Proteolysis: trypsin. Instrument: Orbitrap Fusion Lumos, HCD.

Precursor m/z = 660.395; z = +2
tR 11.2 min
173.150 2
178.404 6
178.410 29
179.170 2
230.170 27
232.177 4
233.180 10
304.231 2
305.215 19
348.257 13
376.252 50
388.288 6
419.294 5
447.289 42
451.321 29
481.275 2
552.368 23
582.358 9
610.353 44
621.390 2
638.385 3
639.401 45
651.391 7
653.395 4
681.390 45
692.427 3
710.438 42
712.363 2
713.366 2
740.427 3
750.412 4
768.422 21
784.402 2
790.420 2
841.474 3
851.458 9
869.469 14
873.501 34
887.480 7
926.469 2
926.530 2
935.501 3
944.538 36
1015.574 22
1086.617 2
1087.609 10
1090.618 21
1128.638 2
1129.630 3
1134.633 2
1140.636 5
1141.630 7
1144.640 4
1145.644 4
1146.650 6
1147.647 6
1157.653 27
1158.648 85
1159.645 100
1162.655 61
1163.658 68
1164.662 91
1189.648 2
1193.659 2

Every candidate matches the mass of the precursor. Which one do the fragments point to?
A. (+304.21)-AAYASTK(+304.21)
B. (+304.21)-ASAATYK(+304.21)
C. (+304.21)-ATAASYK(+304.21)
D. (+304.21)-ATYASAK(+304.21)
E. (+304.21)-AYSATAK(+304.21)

Choice A ((+304.21)-AAYASTK(+304.21)). Totals of matched b and y ions: 12 for A, 4 for B, 4 for C, 4 for D and 4 for E.

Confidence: 0.99
Annotation:
- 376.25: b1
- 681.39: b4
- 639.40: y3
- 610.35: b3
- 447.29: b2
- 710.44: y4
- 944.54: y6
- 873.50: y5
- 451.32: y1
- 552.37: y2
- 768.42: b5
- 305.22: intact tag
- 869.47: b6
- 348.26: a1
- 582.36: a3
- 851.46: b6-H2O
- 651.39: prec-H2O++
- 419.29: a2
- 750.41: b5-H2O
- 653.40: a4
- 692.43: y4-H2O
- 841.47: a6
- 740.43: a5
- 621.39: y3-H2O
- 926.53: y6-H2O